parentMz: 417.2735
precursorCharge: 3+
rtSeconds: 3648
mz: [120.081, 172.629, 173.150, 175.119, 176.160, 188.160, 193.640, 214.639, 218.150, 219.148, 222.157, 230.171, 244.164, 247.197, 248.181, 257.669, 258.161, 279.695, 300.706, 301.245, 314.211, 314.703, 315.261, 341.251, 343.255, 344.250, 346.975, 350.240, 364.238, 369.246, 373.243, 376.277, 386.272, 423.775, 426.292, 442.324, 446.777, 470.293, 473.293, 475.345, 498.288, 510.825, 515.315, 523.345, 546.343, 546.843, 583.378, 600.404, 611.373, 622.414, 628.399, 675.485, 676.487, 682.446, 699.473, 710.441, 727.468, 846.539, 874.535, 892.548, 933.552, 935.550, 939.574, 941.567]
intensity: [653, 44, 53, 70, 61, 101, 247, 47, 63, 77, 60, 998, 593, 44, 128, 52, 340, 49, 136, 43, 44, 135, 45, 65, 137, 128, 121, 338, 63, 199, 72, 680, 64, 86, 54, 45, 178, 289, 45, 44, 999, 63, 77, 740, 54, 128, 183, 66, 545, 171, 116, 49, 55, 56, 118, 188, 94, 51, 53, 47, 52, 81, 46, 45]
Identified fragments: 376.277 = y1; 523.345 = y2; 622.414 = y3; 628.399 = b4; 314.703 = b4²⁺; 727.468 = b5; 364.238 = b5²⁺; 874.535 = b6; 611.373 = b4-NH3; 710.441 = b5-NH3; 600.404 = a4; 699.473 = a5; 846.539 = a6; 120.081 = imm. F; 230.171 = intact tag
Call: VK[TMT6plex]GNVFK[TMT6plex]
Estimated probability: 0.80
Neutral mass: 1248.799 Da

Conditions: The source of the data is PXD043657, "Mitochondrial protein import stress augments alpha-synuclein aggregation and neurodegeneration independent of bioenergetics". The sample was prepared from Mus musculus. The peptides result from digestion with trypsin. Tandem mass spectra were obtained on Orbitrap Fusion Lumos.